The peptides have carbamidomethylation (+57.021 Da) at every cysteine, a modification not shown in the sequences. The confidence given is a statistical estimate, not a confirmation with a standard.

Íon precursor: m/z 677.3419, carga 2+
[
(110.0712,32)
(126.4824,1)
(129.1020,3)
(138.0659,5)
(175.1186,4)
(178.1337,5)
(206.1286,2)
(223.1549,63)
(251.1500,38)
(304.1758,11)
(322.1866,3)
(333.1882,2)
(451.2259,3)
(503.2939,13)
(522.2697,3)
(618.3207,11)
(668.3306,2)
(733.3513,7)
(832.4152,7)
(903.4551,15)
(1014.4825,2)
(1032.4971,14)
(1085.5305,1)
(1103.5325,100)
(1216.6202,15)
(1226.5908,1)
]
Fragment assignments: 175.1186 y(1); 333.1882 y(3); 503.2939 y(5); 618.3207 y(6); 733.3513 y(7); 832.4152 y(8); 903.4551 y(9); 1032.4971 y(10); 1103.5325 y(11); 1216.6202 y(12); 251.1500 b(2); 322.1866 b(3); 451.2259 b(4); 522.2697 b(5); 1014.4825 y(10)-H2O; 1085.5305 y(11)-H2O; 304.1758 b(3)-H2O; 223.1549 a(2); 668.3306 parent-H2O++; 110.0712 imm. H
Peptide call: HIAEAVDDAVASR
Confidence: almost certain, 99%
Formula: C56H92N18O21
Backbone bonds with an ion: 10 of 12
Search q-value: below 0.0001
Protein: Histidine kinase group protein (SMACR_06862, A0A8S8ZS17)
Species: Sordaria macrospora
Observed mass: 1352.669 Da

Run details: Derived from Sordaria macrospora. Experimental condition: strain: R19027 (wild type); genotype: wild type; genome: PRJNA391581; material: mycelium; time: 7 days; medium: BMM liquid medium; method: trypsin digestion, pH 8. The digesting enzyme was trypsin.